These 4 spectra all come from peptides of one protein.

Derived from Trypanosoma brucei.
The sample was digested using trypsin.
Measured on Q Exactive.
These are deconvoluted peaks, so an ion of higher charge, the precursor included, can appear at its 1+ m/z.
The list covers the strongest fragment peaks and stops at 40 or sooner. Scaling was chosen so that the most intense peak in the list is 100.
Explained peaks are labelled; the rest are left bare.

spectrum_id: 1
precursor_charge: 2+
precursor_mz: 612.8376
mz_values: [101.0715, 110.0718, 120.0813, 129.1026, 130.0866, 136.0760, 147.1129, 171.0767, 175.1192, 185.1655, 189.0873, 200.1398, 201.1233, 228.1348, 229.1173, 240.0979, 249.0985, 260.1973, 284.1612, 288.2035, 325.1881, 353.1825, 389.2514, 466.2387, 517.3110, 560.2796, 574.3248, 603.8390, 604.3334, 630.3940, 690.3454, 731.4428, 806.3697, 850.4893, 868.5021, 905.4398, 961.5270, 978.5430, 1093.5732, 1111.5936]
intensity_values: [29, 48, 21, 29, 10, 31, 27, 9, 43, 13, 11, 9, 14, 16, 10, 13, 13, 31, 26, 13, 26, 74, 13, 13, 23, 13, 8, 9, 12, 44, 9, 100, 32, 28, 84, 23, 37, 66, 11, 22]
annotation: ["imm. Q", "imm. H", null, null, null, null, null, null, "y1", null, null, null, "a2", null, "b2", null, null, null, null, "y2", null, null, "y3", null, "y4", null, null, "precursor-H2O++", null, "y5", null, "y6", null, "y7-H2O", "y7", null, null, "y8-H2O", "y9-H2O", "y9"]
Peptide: LDQHTLQTLR 0.99

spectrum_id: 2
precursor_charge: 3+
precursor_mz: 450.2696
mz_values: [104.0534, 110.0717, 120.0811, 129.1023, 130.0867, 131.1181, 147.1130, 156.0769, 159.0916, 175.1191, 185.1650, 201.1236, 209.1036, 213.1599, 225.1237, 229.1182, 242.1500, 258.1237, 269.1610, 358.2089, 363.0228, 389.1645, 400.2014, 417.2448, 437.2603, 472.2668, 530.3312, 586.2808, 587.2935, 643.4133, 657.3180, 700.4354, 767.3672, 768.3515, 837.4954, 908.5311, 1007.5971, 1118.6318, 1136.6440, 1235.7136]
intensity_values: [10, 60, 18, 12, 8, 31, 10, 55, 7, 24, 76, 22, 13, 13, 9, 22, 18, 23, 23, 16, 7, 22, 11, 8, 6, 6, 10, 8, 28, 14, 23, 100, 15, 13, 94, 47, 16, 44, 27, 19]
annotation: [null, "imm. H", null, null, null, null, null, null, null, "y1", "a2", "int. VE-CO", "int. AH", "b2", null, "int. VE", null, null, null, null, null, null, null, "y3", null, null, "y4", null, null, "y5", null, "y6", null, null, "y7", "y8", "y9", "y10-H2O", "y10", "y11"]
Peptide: LVEVAHGLLLER 0.99

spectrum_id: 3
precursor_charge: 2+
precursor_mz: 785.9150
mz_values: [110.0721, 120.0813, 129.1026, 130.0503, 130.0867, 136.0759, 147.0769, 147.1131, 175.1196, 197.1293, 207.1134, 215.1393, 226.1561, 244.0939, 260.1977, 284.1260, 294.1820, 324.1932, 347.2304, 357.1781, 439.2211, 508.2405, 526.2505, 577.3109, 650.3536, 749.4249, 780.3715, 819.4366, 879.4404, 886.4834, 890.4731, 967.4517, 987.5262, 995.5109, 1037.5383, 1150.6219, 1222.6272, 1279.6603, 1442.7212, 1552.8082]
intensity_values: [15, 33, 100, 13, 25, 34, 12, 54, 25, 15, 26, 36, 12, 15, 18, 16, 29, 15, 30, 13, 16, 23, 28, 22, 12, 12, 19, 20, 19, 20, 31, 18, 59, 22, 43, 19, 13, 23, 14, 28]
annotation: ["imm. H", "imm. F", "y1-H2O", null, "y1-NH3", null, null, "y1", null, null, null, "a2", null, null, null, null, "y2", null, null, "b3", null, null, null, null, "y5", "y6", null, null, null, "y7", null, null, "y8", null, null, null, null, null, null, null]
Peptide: EINNITHVQEVFK 0.99

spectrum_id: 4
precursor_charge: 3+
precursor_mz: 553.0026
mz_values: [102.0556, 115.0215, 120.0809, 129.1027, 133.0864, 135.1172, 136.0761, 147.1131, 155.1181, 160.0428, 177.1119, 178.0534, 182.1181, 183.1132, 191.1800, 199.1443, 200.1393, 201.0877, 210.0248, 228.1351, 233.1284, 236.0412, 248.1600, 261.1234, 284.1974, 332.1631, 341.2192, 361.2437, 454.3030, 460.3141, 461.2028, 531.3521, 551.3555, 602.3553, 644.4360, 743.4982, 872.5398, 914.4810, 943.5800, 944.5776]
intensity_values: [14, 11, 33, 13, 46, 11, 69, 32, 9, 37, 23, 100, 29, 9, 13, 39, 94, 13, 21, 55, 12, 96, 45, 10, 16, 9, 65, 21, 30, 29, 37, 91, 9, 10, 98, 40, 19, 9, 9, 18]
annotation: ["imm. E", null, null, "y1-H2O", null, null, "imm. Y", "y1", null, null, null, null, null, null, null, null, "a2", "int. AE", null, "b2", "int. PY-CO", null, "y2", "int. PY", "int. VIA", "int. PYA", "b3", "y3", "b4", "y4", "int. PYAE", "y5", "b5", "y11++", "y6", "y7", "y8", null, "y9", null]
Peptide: NLLLPYAEVIAVLTK 0.99

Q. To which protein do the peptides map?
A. Guanine nucleotide-binding beta subunit-like protein (Tb11.02.2510, Q385S8).

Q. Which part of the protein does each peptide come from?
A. EINNITHVQEVFK (13-25), NLLLPYAEVIAVLTK (136-150), LVEVAHGLLLER (183-194), LDQHTLQTLR (195-204).

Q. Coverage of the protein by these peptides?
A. 9% of the protein: 50 of 560 residues.